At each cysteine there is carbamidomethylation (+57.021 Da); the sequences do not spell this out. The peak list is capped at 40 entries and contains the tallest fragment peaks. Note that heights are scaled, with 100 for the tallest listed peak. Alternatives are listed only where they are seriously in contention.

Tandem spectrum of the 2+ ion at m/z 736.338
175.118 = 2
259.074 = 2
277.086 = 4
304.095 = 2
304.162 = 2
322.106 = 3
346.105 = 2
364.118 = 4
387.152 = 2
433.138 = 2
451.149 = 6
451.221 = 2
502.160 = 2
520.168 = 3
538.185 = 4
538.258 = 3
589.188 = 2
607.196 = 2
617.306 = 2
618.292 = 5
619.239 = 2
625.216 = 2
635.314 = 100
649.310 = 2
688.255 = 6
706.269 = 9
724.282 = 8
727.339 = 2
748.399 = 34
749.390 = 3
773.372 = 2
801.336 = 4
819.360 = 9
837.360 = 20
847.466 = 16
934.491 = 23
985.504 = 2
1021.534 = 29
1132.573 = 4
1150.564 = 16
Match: SSM[Oxidation]ESSVIPSFER
Assignment confidence: 0.99
Modified residues: oxidation on M3
Chemical formula: C61H98N16O24S
Calculated monoisotopic mass: 1470.6661 Da
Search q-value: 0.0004
Precursor neutral mass: 1470.661 Da
Order not shown by the fragments: none
Ions assigned:
635.314	y5
748.399	y6
1021.534	y9
934.491	y8
837.360	b8
847.466	y7
1150.564	y10
706.269	b7-H2O
819.360	b8-H2O
724.282	b7
451.149	b4
618.292	y5-NH3
277.086	internal M[Oxidation]E
538.185	b5
1132.573	y10-H2O
364.118	internal SM[Oxidation]E
538.258	y4
520.168	b5-H2O
322.106	b3
617.306	y5-H2O
625.216	b6
727.339	prec-H2O^2
433.138	b4-H2O
346.105	internal SM[Oxidation]E-H2O
607.196	b6-H2O
175.118	y1
649.310	y11^2
451.221	y3
773.372	b8-CH4SO
259.074	internal M[Oxidation]E-H2O
304.095	b3-H2O
387.152	b4-CH4SO
304.162	y2

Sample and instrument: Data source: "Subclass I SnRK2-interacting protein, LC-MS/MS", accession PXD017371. Species of origin: Arabidopsis thaliana. The sample: material: seedlings, GFP immunoprecipitate; extract: anti-GFP co-immunoprecipitation. Digestion of the proteins employed trypsin. Instrument = TripleTOF 5600.